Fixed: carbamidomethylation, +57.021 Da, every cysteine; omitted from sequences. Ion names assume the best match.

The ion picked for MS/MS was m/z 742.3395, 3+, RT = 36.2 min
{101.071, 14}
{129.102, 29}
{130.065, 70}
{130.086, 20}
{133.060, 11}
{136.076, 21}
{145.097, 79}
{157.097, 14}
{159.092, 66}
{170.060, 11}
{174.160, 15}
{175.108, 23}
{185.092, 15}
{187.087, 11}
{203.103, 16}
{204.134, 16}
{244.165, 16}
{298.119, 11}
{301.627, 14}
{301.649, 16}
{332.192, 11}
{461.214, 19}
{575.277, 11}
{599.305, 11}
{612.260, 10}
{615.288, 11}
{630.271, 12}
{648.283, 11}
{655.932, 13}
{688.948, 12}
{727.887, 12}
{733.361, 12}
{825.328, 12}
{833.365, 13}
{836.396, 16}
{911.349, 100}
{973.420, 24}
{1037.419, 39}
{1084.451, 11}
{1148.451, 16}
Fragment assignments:
mz,ion
159.092,immonium W
1037.419,y9
129.102,y1-H2O
973.420,y9-CH4SO
175.108,a2
130.086,y1-NH3
204.134,y2
1148.451,y10-NH3
203.103,b2
185.092,b2-H2O
101.071,immonium Q
833.365,y7
630.271,b7-H2O
575.277,y5
332.192,y3
648.283,b7
Proposed peptide: TTSSDGVILWQGM(ox)EENEQGK, 90%
Mods: oxidation on M13
Monoisotopic mass: 2223.9954 Da
Matched intensity: 39%
Neutral mass: 2223.997 Da

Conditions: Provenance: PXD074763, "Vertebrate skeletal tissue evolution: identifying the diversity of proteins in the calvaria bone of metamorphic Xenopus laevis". The analysed material came from Xenopus laevis. Sample conditions: material: calvaria bone (frontoparietal); time: stage NF60 (metamorphic tadpole). The proteins had been digested by trypsin. The instrument in this experiment was Q Exactive HF-X; ions were fragmented by HCD.